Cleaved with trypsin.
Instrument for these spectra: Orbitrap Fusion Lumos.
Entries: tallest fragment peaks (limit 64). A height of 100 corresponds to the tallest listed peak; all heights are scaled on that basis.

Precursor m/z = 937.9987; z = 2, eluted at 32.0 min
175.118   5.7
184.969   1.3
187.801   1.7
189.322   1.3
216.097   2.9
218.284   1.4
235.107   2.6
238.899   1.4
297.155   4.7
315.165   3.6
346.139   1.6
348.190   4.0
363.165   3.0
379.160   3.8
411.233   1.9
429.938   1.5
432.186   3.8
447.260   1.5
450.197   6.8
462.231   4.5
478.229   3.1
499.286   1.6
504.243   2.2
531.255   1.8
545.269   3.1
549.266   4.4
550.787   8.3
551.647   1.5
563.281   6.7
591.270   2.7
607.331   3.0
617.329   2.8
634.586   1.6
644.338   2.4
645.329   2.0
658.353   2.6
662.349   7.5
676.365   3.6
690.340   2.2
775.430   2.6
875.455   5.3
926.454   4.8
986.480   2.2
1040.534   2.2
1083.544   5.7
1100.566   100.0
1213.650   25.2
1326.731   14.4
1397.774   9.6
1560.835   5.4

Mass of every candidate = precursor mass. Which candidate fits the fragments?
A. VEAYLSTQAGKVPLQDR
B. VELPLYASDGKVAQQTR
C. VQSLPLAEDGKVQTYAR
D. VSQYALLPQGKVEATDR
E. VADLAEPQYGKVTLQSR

VSQYALLPQGKVEATDR, labeled D. b and y ions that find a matching peak: 1 for A, 2 for B, 3 for C, 17 for D and 1 for E.

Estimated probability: 99%
Identified fragments: {"y_1": 175.118, "internal SQ": 216.097, "internal YA": 235.107, "b_3-H2O": 297.155, "b_3": 315.165, "internal YAL": 348.190, "internal QYA": 363.165, "internal SQY": 379.160, "internal PQGK": 411.233, "internal SQYA": 450.197, "y_4": 462.231, "b_4": 478.229, "b_5-H2O": 531.255, "b_5": 549.266, "y_10++": 550.787, "y_5": 591.270, "y_11++": 607.331, "b_6-H2O": 644.338, "b_6-NH3": 645.329, "b_6": 662.349, "y_6": 690.340, "b_7": 775.430, "y_8": 875.455, "y_9-NH3": 986.480, "b_10-NH3": 1040.534, "y_10-NH3": 1083.544, "y_10": 1100.566, "y_11": 1213.650, "y_12": 1326.731, "y_13": 1397.774, "y_14": 1560.835}